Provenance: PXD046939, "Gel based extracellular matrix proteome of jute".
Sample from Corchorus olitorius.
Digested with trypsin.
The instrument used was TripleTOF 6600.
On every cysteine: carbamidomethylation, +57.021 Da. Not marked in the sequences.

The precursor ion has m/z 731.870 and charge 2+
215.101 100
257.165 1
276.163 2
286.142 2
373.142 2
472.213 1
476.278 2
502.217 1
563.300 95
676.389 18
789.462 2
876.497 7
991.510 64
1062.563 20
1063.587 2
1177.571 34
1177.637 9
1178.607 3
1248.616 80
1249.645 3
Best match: DVADADSLISSLEK (prob. 99%)
Backbone bonds with an ion: 10 of 13
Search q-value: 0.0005
Source protein: monodehydroascorbate reductase (NADH) (COLO4_08367, A0A1R3KGC0)
Organism: Corchorus olitorius
Stretches of unproven order: D1-V2, S11-L12, E13-K14
Explained peaks:
* 276.163 = y2+
* 476.278 = y4+
* 563.300 = y5+
* 676.389 = y6+
* 789.462 = y7+
* 876.497 = y8+
* 991.510 = y9+
* 1062.563 = y10+
* 1177.571 = y11+
* 1248.616 = y12+
* 215.101 = b2+
* 286.142 = b3+
* 472.213 = b5+